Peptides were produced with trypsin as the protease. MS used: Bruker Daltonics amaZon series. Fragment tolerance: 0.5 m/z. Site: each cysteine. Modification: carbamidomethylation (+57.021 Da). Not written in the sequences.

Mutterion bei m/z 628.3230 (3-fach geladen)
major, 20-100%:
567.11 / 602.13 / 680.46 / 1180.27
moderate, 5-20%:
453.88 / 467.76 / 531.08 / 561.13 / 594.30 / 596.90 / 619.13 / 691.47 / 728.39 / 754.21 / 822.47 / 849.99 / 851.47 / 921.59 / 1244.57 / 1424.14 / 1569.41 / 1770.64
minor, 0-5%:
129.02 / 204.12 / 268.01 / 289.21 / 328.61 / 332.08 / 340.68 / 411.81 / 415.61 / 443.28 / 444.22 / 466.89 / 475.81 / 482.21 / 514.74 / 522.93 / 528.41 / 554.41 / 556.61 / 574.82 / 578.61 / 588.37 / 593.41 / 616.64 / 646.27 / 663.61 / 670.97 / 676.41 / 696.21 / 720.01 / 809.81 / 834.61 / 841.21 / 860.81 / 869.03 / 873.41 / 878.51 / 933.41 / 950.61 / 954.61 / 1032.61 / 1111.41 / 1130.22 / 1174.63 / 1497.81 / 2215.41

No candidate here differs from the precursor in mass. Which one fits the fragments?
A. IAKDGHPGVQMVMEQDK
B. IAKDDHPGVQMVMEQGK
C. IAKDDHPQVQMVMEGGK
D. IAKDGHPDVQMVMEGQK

It's B: IAKDDHPGVQMVMEQGK.

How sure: 99%
Annotation: 204.12 -> y2; 691.47 -> y6; 822.47 -> y7; 411.81 -> y7 2+; 950.61 -> y8; 475.81 -> y8 2+; 602.13 -> y11 2+; 670.97 -> y12 2+; 728.39 -> y13 2+; 849.99 -> y15 2+; 567.11 -> y15 3+; 680.46 -> b6; 340.68 -> b6 2+; 834.61 -> b8; 531.08 -> b10 2+; 596.90 -> b11 2+; 646.27 -> b12 2+; 869.03 -> b16 2+; 443.28 -> y4-H2O; 444.22 -> y4-NH3; 466.89 -> y8-H2O 2+; 1032.61 -> y9-NH3; 593.41 -> y11-H2O 2+; 1174.63 -> b11-H2O